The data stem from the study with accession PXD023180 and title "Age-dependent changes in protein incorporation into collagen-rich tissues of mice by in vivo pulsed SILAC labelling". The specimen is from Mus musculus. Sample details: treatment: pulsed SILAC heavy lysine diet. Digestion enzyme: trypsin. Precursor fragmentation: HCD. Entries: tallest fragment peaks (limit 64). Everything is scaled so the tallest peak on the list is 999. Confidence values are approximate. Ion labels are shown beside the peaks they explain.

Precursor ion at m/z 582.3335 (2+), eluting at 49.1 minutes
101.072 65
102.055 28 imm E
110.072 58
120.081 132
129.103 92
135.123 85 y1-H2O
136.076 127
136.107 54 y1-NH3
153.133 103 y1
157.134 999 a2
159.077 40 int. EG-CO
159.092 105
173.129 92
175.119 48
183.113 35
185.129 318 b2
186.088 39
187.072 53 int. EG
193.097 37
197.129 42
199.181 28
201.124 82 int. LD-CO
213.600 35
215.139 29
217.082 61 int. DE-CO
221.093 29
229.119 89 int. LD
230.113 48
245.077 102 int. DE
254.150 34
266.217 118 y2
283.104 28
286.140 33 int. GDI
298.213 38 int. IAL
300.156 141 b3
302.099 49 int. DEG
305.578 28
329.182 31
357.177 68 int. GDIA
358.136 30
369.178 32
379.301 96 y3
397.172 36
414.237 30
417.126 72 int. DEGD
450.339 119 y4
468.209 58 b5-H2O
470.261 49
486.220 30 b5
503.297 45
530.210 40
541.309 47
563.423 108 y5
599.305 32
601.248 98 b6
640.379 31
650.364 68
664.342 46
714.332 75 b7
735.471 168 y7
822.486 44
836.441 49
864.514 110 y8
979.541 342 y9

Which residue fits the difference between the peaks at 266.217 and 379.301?
gap=113.084; residue=leucine or isoleucine (L/I); residue mass=113.084

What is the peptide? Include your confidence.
{"ALDEGDIALLK(+6)": 0.99}